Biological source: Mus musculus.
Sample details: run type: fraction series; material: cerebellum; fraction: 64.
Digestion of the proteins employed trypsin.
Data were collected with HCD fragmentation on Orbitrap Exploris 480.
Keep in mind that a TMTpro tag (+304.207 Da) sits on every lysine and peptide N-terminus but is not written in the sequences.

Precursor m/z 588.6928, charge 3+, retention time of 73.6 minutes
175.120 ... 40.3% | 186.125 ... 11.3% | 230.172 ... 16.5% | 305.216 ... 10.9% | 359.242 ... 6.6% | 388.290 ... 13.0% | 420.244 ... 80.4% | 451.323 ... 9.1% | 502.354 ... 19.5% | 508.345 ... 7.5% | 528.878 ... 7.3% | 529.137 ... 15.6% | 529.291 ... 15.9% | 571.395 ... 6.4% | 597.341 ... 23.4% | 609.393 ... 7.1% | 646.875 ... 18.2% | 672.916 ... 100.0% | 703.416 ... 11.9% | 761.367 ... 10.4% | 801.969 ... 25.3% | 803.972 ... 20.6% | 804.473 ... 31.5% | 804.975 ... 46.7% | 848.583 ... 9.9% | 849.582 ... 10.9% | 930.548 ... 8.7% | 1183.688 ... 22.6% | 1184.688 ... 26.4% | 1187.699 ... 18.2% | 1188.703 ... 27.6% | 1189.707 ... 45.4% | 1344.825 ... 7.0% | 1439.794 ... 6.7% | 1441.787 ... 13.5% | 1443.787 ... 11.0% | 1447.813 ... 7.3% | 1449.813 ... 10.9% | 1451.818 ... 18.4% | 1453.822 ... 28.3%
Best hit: DPEDKVILAR
Confidence in the match: 99%
Chemical formula: C66[13C]14H136N16[15N]4O23
Calculated monoisotopic mass: 1763.0438 Da
Matched intensity: 40%
Backbone bonds with an ion: 6 of 9
Order taken from the database: P2-D4, L8-A9
Fragment matches:
175.120 ... 40.3% = y1+ | 186.125 ... 11.3% = unknown | 230.172 ... 16.5% = unknown | 305.216 ... 10.9% = tag ion | 359.242 ... 6.6% = y3+ | 388.290 ... 13.0% = unknown | 420.244 ... 80.4% = b1+ | 451.323 ... 9.1% = unknown | 502.354 ... 19.5% = y6++ | 508.345 ... 7.5% = unknown | 528.878 ... 7.3% = unknown | 529.137 ... 15.6% = unknown | 529.291 ... 15.9% = unknown | 571.395 ... 6.4% = y5+ | 597.341 ... 23.4% = b5++ | 609.393 ... 7.1% = unknown | 646.875 ... 18.2% = b6++ | 672.916 ... 100.0% = y9++ | 703.416 ... 11.9% = b7++ | 761.367 ... 10.4% = b4+ | 801.969 ... 25.3% = unknown | 803.972 ... 20.6% = unknown | 804.473 ... 31.5% = unknown | 804.975 ... 46.7% = unknown | 848.583 ... 9.9% = unknown | 849.582 ... 10.9% = unknown | 930.548 ... 8.7% = unknown | 1183.688 ... 22.6% = unknown | 1184.688 ... 26.4% = unknown | 1187.699 ... 18.2% = unknown | 1188.703 ... 27.6% = unknown | 1189.707 ... 45.4% = unknown | 1344.825 ... 7.0% = y9+ | 1439.794 ... 6.7% = unknown | 1441.787 ... 13.5% = unknown | 1443.787 ... 11.0% = unknown | 1447.813 ... 7.3% = unknown | 1449.813 ... 10.9% = unknown | 1451.818 ... 18.4% = unknown | 1453.822 ... 28.3% = unknown